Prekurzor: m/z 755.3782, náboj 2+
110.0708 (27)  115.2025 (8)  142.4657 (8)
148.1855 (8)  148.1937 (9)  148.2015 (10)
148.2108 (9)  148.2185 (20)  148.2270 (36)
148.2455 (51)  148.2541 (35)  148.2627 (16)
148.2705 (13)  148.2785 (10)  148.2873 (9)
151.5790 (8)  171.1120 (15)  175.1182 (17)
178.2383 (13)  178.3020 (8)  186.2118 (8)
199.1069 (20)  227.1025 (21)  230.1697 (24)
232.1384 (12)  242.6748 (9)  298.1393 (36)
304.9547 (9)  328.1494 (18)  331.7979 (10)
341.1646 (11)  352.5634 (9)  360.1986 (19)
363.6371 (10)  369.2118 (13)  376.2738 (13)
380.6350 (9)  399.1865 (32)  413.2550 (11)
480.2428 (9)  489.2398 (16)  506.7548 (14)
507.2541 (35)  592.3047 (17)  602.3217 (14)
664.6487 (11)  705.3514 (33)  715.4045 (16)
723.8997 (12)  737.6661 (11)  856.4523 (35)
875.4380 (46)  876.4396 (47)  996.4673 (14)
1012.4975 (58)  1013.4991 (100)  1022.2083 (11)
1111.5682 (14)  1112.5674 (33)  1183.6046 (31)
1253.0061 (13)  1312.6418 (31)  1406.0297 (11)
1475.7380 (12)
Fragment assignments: 110.0708 = Imm-H, 171.1120 = a2, 175.1182 = y1, 199.1069 = b2, 232.1384 = y2, 298.1393 = PEA internal, 328.1494 = b3, 360.1986 = y3, 399.1865 = b4, 480.2428 = b5-H2O, 489.2398 = y4, 506.7548 = y8^2+, 602.3217 = y5, 715.4045 = y6, 875.4380 = y7, 876.4396 = y7 isotope, 1012.4975 = y8, 1111.5682 = y9
Peptide: TPEAVHC(cam)LLEQGR
ID confidence: near certain
Modifications: carbamidomethylation on C7 | Theoretical neutral mass: 1508.7406 Da | Matched intensity: 34% | Bond coverage: 11 of 12

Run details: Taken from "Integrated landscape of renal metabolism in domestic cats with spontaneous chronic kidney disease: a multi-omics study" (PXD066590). Sample from Felis catus. The sample: material: kidney cortex. For digestion, trypsin was used. The instrument used was Orbitrap Fusion Lumos.